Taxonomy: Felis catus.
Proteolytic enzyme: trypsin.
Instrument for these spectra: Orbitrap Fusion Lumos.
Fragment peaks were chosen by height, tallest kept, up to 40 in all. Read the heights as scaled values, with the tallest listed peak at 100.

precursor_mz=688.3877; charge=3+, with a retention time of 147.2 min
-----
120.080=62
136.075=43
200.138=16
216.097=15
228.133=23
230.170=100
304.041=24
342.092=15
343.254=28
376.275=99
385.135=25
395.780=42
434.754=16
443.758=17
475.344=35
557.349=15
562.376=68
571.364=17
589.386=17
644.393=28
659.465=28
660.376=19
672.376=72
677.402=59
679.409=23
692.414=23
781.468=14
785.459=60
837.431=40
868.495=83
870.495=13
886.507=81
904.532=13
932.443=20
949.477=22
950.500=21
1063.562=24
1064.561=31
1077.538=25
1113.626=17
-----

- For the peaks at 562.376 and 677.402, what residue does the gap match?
  With a residue mass of 115.027, asparagine (N) with deamidation matches the gap of 115.026.

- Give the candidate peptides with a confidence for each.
  (tmt)-IVDDLTINLC(cam)N(deam)SVK(tmt) (confidence 99%)

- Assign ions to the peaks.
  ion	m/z
y1 +K(tmt)	376.275
y2 +V	475.344
y3 +S	562.376
y4 +N(deam)	677.402
y5 +C(cam)	837.431
y7 +NL	1064.561
b1 +(tmt)-I	343.254
b3 +VD	557.349
b4 +D	672.376
b5 +L	785.459
b6 +T	886.507
b8 +IN	1113.626
y4-NH3	660.376
b6-H2O	868.495
internal-IN-CO	200.138
internal-IN	228.133
whole tag	230.170

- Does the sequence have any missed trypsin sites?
  The peptide contains none.

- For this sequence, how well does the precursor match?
  Theory gives m/z 688.3868; the error is then +1.3 ppm.

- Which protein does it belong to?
  Collagen type XII alpha 1 chain (COL12A1, A0ABI7XGY5), residues 1367 to 1380.

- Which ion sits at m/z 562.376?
  m/z 562.376 represents y3, namely the last 3 residues (SVK), charge 1+.